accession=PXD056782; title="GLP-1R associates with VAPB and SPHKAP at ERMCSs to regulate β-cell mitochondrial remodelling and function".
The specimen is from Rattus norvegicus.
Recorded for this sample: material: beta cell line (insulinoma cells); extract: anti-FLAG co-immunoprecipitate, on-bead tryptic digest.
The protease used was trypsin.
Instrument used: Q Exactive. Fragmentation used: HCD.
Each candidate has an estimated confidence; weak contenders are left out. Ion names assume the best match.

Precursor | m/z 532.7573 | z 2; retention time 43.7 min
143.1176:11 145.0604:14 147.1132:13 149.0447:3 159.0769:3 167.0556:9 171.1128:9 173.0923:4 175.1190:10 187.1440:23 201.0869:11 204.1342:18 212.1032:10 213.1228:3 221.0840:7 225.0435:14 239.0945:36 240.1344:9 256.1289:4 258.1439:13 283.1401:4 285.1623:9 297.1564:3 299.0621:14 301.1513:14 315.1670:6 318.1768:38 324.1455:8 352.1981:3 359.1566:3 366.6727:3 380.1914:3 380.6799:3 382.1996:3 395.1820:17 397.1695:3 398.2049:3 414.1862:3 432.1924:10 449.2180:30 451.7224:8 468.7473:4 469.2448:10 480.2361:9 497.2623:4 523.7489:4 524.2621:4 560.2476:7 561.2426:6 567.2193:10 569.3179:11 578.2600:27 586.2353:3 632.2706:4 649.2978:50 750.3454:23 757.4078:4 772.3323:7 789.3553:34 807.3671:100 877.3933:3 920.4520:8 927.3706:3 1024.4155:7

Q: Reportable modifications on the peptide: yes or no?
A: The answer is no.

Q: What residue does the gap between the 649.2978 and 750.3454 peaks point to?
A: Delta = 101.0476; match: threonine (T) (residue mass 101.0477).

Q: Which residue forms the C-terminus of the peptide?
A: Lysine, symbol K.

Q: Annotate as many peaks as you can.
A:
y(1): 147.1132
y(2): 204.1342
y(3): 318.1768
y(4): 449.2180
y(5): 578.2600
y(6): 649.2978
y(7): 750.3454
y(8): 807.3671
y(9): 920.4520
b(2): 145.0604
b(3): 258.1439
b(4): 315.1670
y(3)-NH3: 301.1513
y(4)-NH3: 432.1924
y(5)-H2O: 560.2476
y(6)-NH3: 632.2706
y(7)-H2O(2+): 366.6727
y(8)-H2O: 789.3553
y(8)-H2O(2+): 395.1820
y(9)-H2O(2+): 451.7224
y(10)-H2O(2+): 480.2361
b(3)-H2O: 240.1344
b(4)-H2O: 297.1564
b(5)-H2O: 398.2049
b(6)-H2O: 469.2448
precursor-H2O(2+): 523.7489
internal GL-CO: 143.1176
internal GT: 159.0769
internal GL: 171.1128
internal TA: 173.0923
internal AE: 201.0869
internal GTAE: 359.1566

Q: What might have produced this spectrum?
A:
* SGLGTAEMNGK - 99%

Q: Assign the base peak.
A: The ion at m/z 807.3671 is y(8), corresponding to the last 8 residues (GTAEMNGK), charge 1+.